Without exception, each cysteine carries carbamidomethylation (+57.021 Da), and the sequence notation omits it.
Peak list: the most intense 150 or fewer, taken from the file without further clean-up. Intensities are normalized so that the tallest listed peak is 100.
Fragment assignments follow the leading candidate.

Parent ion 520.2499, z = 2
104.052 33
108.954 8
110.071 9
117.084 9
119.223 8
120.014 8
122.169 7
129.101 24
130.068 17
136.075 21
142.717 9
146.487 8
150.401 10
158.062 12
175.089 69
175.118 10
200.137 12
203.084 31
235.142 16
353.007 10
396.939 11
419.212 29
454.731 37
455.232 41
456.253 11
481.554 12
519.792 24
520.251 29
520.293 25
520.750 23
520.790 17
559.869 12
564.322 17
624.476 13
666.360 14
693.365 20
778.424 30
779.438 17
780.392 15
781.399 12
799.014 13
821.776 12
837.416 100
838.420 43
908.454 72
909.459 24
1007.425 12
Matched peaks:
564.322 → y4
693.365 → y5 +E
780.392 → y6 +S
837.416 → y7 +G
419.212 → y7²⁺
908.454 → y8 +A
454.731 → y8²⁺
203.084 → b2 +MA
129.101 → y1-H2O
175.089 → a2
520.251 → prec²⁺
104.052 → M immonium
455.232 → y8²⁺ iso1
520.750 → prec²⁺ iso1
781.399 → y6 iso1
838.420 → y7 iso1
909.459 → y8 iso1
Rank 1: MAGSENFRK (confidence 0.99)
Calculated mass: 1038.4917 Da | Precursor mass error: -6.2 ppm | Matched intensity: 61% | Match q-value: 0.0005 | Protein: All-trans-retinol 13,14-reductase (Fjoh_1077, A5FL18) | Position in protein: 278-286 | Species: Flavobacterium johnsoniae | Residues the ladder does not order: N6-K9

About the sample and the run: The biological source of the sample is Flavobacterium johnsoniae UW101. Sample details: strain: UW101; material: soluble fraction; extract: SDS-PAGE gel bands, trypsin digest. The protease here was trypsin. Acquired on Orbitrap Fusion Lumos.